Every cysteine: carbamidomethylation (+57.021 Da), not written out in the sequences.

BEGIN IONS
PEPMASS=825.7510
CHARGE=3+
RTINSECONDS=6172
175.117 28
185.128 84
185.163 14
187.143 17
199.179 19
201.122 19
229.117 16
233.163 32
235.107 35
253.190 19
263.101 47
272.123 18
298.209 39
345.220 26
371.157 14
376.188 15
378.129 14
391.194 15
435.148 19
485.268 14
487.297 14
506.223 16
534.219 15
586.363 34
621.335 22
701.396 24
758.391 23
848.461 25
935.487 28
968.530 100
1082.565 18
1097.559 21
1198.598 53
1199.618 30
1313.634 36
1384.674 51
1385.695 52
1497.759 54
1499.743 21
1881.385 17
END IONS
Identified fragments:
mz,ion
175.117,y1+
345.220,y3+
621.335,y5+
758.391,y6+
968.530,y8+
1097.559,y9+
1198.598,y10+
1313.634,y11+
1384.674,y12+
1497.759,y13+
185.128,b2+
298.209,b3+
235.107,FD-CO internal
263.101,FD internal
272.123,DGV internal
378.129,DFD internal
435.148,DFDG internal
Candidate sequences:
1. ALIFDFDGVIADTEPLHFEGLR (confidence 0.99)
Bonds covered: 12 of 21; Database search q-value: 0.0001; Source protein: Putative beta-phosphoglucomutase (NITMOv2_1428, A0A0K2GA83); Measured neutral mass: 2474.231 Da; Stretches of unproven order: A1-L2, F4-V9, P15-L16, F18-E19, G20-L21

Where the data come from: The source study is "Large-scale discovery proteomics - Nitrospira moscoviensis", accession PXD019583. Organism of origin: Nitrospira moscoviensis. Conditions of this sample: run type: fraction series; strain: M-1; genome: NZ_CP011801.1; material: cells; medium: NOB mineral salts medium with nitrite; setting: membrane bioreactor, steady state; extract: soluble protein fraction, high pH reversed-phase fractionated; fraction: high pH fraction 7. The peptides come from proteins digested with trypsin. The peptides were measured on Q Exactive.